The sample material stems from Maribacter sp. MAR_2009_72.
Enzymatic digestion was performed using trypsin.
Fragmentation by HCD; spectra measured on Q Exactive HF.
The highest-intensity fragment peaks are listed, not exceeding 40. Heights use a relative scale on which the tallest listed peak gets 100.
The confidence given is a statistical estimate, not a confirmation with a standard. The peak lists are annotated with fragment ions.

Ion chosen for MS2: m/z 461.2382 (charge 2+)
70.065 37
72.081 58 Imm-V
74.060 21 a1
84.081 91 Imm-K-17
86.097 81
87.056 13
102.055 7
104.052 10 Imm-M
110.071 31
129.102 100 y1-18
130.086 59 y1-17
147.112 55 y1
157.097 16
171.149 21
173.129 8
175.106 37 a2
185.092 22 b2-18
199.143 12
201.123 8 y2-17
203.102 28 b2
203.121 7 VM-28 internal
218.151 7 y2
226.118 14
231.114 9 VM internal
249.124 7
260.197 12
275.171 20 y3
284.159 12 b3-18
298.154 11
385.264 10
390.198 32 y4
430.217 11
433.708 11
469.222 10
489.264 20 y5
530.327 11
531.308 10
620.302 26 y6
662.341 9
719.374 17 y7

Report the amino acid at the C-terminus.
K (lysine).

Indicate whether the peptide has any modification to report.
Yes; deamidation on N6.

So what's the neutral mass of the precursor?
920.462 Da, from (m/z − 1.00728) × 2.

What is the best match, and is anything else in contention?
TTVMVN(deam)GAK - 0.99

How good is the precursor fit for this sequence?
Taking 461.2391 as the calculated m/z, the error equals -2.0 ppm.

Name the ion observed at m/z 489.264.
m/z 489.264 is due to y5, that is, the last 5 residues (VNGAK), charge 1+.

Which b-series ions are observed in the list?
b2.

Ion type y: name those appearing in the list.
y1, y2, y3, y4, y5, y6 and y7.